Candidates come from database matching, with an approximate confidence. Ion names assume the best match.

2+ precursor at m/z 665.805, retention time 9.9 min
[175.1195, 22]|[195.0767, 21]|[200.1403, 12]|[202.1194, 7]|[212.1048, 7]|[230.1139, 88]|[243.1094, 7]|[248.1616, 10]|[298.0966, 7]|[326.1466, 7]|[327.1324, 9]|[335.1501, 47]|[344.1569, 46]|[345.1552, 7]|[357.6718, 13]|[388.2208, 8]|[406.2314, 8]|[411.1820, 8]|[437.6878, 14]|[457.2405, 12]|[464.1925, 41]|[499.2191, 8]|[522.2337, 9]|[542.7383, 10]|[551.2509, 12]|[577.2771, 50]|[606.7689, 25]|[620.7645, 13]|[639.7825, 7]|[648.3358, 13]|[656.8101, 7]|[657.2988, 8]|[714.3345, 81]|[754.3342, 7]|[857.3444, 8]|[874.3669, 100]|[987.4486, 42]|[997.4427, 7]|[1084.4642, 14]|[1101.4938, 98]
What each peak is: [(175.1195, "y1"), (202.1194, "a2"), (212.1048, "b2-H2O"), (230.1139, "b2"), (243.1094, "internal QN"), (298.0966, "internal C[+57.0215]H"), (326.1466, "b3-H2O"), (327.1324, "b3-NH3"), (335.1501, "y2"), (344.1569, "b3"), (357.6718, "y5++"), (411.1820, "internal LC[+57.0215]H"), (437.6878, "y6++"), (457.2405, "b4"), (464.1925, "y3"), (542.7383, "y8-NH3++"), (551.2509, "y8++"), (577.2771, "y4"), (606.7689, "y9-NH3++"), (714.3345, "y5"), (754.3342, "b6"), (857.3444, "y6-NH3"), (874.3669, "y6"), (987.4486, "y7"), (1084.4642, "y8-NH3"), (1101.4938, "y8")]
Best match: TQNLC[+57.0215]HIEC[+57.0215]R
P(correct): 99%
Mods: carbamidomethylation on C5 and carbamidomethylation on C9; Molecular formula: C52H87N19O18S2; Theoretical neutral mass: 1329.5918 Da; Neutral mass: 1329.595 Da

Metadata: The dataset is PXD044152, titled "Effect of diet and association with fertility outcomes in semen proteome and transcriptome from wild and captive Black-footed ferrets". The sample was taken from Mustela nigripes. Semen pellets lysed in RIPA buffer with protease/phosphatase inhibitors; S-Trap tryptic digestion; C18 nanoLC (60 min) on Orbitrap Exploris 480, data-dependent top-30 HCD acquisition; label-free quantification with MSFragger/IonQuant. Experimental condition: material: semen (pooled by diet group); method: C18 nanoLC 60 min, Orbitrap Exploris 480, data-dependent acquisition. The proteins were cleaved with trypsin.